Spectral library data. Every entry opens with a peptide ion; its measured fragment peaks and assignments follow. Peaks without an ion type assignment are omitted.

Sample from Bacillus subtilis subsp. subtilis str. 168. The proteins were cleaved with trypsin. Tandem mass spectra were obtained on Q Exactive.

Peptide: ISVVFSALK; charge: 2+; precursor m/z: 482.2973
120.081 | 23 imm. F
129.102 | 37 y1-H2O
130.086 | 17 y1-NH3
147.113 | 24 y1
159.077 | 4 SA internal
159.113 | 16 SV-CO internal
171.149 | 28 VV-CO internal
173.129 | 82 a2
183.113 | 17 b2-H2O
187.107 | 15 SV internal
199.144 | 13 VV internal
201.123 | 62 b2
219.150 | 6 VF-CO internal
247.144 | 6 VF internal
260.197 | 24 y2
272.161 | 5 SAL internal
282.182 | 22 b3-H2O
286.176 | 12 SVV internal
288.134 | 23 FSA-H2O internal
306.145 | 13 FSA internal
316.165 | 6 VFS-H2O internal
331.233 | 17 y3
334.176 | 8 VFS internal
405.211 | 6 VFSA internal
418.267 | 34 y4
565.335 | 65 y5
664.403 | 66 y6
763.472 | 50 y7
850.505 | 100 y8
P(correct): 99%

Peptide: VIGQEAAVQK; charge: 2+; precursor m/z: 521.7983
101.071 | 5 imm. Q
129.102 | 9 y1-H2O
130.086 | 10 y1-NH3
147.113 | 18 y1
185.165 | 100 a2
213.160 | 15 b2
275.171 | 19 y2
374.242 | 6 y3
645.356 | 10 y6
830.432 | 35 y8
P(correct): 99%

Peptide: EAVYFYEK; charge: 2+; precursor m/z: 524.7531
102.055 | 7 a1
120.081 | 49 imm. F
129.103 | 14 y1-H2O
130.087 | 11 y1-NH3
136.076 | 100 imm. Y
147.113 | 23 y1
173.092 | 19 a2
183.077 | 12 b2-H2O
201.087 | 15 b2
235.144 | 7 VY-CO internal
258.145 | 15 y2-H2O
263.139 | 4 VY internal
265.118 | 6 YE-CO internal
276.156 | 18 y2
282.144 | 4 b3-H2O
283.144 | 31 YF-CO internal
293.114 | 6 YE internal
311.140 | 20 YF internal
439.220 | 28 y3
445.207 | 4 b4-H2O
474.200 | 3 YFY internal
586.289 | 36 y4
749.352 | 31 y5
848.419 | 9 y6
P(correct): 99%

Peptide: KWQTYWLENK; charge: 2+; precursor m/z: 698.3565
101.108 | 4 a1
102.055 | 5 imm. E
129.102 | 100 y1-H2O
130.087 | 12 y1-NH3
136.076 | 8 imm. Y
147.113 | 20 y1
159.091 | 34 imm. W
244.129 | 10 y2-NH3
261.155 | 37 y2
315.182 | 3 b2
372.187 | 7 y3-H2O
390.198 | 8 y3
443.239 | 6 b3
503.282 | 9 y4
689.364 | 4 y5
852.418 | 4 y6
893.429 | 4 b6
953.467 | 9 y7
1064.493 | 6 y8-NH3
1081.521 | 12 y8
1267.608 | 9 y9
P(correct): 99%

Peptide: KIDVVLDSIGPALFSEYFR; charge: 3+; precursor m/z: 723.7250
120.081 | 61 imm. F
136.076 | 23 imm. Y
141.102 | 20 PA-CO internal
155.082 | 23 GP internal
169.098 | 26 PA internal
175.119 | 23 y1
201.123 | 22 SI internal
226.119 | 13 GPA internal
229.119 | 13 ID internal
485.247 | 9 y3
555.348 | 13 b5
683.305 | 8 y5-H2O
701.323 | 55 y5
783.472 | 10 b7
848.394 | 100 y6
870.498 | 18 b8
961.487 | 12 y7
1032.517 | 10 y8
1129.560 | 20 y9
1186.593 | 10 y10
P(correct): 99%

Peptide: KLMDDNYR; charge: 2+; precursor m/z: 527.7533
158.091 | 13 y1-NH3
175.119 | 16 y1
214.192 | 13 a2
567.254 | 23 y4
813.320 | 100 y6
926.407 | 69 y7
P(correct): 99%